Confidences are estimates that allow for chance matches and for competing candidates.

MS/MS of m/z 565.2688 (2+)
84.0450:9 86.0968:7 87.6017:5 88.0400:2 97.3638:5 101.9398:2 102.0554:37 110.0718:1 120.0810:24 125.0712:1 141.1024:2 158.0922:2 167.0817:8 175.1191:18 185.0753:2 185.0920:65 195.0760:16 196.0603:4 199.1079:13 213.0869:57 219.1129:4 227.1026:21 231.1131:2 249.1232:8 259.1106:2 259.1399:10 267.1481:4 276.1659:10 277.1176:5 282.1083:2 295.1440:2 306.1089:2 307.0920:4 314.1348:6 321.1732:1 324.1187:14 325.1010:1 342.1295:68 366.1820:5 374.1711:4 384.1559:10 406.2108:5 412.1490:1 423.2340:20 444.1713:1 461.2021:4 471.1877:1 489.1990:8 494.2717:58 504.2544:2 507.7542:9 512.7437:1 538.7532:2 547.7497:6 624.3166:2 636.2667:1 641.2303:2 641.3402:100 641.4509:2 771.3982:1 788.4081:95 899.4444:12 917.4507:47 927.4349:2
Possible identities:
1. DPEFFAFTR, high
Modified residues: none
Chemical formula: C54H72N12O15
Error: -0.9 ppm
Matched intensity: 91%
Backbone bonds with an ion: 8 of 8
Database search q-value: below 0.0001
Source protein: Protease FtsH subunit HflC (Pden_3671, A1B894)
Fragment assignments: 84.0450 imm(E-H2O); 88.0400 a1; 102.0554 imm(E); 120.0810 imm(F); 158.0922 y1-NH3; 175.1191 y1; 185.0920 a2; 195.0760 b2-H2O; 199.1079 internal PE-CO; 213.0869 b2; 219.1129 internal FA; 227.1026 internal PE; 231.1131 internal FT-H2O; 249.1232 internal FT; 259.1399 y2-NH3; 267.1481 internal FF-CO; 276.1659 y2; 277.1176 internal EF; 295.1440 internal FF; 314.1348 a3; 321.1732 y5^2; 324.1187 b3-H2O; 342.1295 b3; 366.1820 internal FFA; 374.1711 internal PEF; 406.2108 y3-NH3; 423.2340 y3; 461.2021 a4; 471.1877 b4-H2O; 489.1990 b4; 494.2717 y4; 507.7542 y8^2; 624.3166 y5-NH3; 636.2667 b5; 641.3402 y5; 788.4081 y6; 899.4444 y7-H2O; 917.4507 y7

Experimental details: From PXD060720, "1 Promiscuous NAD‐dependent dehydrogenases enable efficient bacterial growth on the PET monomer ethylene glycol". Material from Paracoccus denitrificans SD1 was analysed. Cell pellets lysed in detergent with heat and sonication, reduced (TCEP), alkylated (iodoacetamide), SP3 cleanup and tryptic digest, C18 desalting; nanoLC C18 reversed-phase, Orbitrap, data-independent acquisition. Digestion protease: trypsin. Which instrument and fragmentation? Orbitrap Exploris 480 and HCD.